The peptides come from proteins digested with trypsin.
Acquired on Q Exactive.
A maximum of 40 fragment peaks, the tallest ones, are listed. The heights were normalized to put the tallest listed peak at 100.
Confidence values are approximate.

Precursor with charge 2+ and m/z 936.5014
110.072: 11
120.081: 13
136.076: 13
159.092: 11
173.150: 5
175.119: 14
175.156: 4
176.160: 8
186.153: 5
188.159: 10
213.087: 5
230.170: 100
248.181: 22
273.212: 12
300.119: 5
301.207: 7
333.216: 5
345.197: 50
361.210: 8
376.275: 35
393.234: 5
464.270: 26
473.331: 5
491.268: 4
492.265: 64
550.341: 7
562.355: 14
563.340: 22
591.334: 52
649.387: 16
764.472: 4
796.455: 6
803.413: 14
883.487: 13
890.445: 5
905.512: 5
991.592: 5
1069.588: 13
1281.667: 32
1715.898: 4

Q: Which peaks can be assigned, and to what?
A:
y1 +K[+229.1629]: 376.275
y2 +W: 562.355
y3 +S: 649.387
y4 +F: 796.455
y5 +S: 883.487
y7 +SV: 1069.588
y9 +PN[+0.9840]: 1281.667
b1 +[+229.1629]-D: 345.197
b2 +F: 492.265
b3 +V: 591.334
b5 +PN[+0.9840]: 803.413
b6 +S: 890.445
a2: 464.270
a3: 563.340
PN[+0.9840] internal: 213.087
PN[+0.9840]S internal: 300.119
F immonium: 120.081
W immonium: 159.092
cleaved tag: 230.170

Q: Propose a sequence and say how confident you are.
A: [+229.1629]-DFVPN[+0.9840]SVSFSWK[+229.1629] (prob. 98%)

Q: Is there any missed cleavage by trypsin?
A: No site was missed.

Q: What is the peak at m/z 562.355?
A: Ion y2 is the peak at m/z 562.355: the last 2 residues (WK), charge 1+.